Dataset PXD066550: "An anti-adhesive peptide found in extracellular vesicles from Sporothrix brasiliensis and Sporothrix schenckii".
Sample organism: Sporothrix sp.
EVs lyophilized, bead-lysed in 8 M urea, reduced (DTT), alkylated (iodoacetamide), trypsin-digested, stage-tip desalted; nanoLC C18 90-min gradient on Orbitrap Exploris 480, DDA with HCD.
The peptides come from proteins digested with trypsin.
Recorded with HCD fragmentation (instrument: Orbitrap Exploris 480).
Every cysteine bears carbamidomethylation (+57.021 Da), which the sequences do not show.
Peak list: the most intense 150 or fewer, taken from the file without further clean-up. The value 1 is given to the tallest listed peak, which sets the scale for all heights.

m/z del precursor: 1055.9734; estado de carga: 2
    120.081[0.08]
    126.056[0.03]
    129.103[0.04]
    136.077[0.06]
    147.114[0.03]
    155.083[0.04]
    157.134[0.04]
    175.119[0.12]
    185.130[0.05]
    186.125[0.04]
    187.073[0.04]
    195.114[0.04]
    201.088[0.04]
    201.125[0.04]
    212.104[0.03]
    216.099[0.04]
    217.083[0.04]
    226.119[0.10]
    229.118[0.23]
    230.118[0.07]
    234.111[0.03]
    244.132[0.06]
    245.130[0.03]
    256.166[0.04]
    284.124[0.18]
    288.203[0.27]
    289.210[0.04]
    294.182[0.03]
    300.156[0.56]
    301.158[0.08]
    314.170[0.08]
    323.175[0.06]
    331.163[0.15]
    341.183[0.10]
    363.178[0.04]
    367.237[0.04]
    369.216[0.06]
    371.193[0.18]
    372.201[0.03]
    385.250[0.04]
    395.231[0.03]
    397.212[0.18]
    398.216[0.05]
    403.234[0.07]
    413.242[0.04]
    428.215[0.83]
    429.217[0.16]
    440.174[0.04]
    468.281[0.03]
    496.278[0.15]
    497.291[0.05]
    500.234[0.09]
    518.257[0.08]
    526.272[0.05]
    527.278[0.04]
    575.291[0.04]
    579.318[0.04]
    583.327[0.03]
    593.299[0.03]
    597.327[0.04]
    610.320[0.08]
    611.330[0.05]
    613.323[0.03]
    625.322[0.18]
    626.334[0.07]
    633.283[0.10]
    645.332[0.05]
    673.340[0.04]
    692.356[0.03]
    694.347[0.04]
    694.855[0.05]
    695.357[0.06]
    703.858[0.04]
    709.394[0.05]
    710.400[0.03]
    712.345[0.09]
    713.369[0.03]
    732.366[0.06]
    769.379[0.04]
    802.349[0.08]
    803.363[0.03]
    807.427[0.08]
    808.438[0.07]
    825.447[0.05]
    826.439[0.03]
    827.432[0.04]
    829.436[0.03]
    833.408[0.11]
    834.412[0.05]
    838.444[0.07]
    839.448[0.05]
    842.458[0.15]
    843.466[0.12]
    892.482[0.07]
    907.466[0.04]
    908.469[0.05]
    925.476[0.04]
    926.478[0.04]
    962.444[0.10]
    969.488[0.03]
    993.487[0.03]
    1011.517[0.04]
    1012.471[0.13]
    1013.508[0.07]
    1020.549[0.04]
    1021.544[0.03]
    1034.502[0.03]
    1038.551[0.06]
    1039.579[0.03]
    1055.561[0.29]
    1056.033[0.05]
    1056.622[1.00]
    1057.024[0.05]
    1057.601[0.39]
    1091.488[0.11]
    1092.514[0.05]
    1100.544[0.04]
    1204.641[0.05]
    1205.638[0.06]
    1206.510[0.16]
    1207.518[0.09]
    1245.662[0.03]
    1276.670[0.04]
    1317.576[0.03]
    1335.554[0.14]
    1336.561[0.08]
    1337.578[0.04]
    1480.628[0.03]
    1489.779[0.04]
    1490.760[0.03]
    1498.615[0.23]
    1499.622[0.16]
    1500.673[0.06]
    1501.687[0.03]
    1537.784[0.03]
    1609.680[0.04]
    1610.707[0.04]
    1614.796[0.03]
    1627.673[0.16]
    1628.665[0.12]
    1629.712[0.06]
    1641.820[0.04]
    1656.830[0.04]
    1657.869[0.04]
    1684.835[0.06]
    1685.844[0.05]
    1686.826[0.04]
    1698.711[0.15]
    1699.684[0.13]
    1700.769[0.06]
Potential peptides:
* IDALAEYEDEETVDDDIR: 0.99
Elemental formula: C88H135N21O39
Calculated mass: 2109.9226 Da
Precursor error: +4.6 ppm
Ions assigned: imm(Y) 136.077, y1 175.119, a2 201.125, b2 229.118, internal ALA 256.166, y2 288.203, y2 13C 289.210, b3 300.156, b3 13C 301.158, internal LAE 314.170, internal DALA 371.193, b4-18 395.231, y3 403.234, b4 413.242, y4 518.257, b6 613.323, y5 633.283, y6 732.366, y7 833.408, y7 13C 834.412, y8 962.444, y9 1091.488, y10 1206.510, y10 13C 1207.518, y11 1335.554, y11 13C 1336.561, y12-18 1480.628, y12 1498.615, y12 13C 1499.622, y13-18 1609.680, y13 1627.673, y13 13C 1628.665, y14 1698.711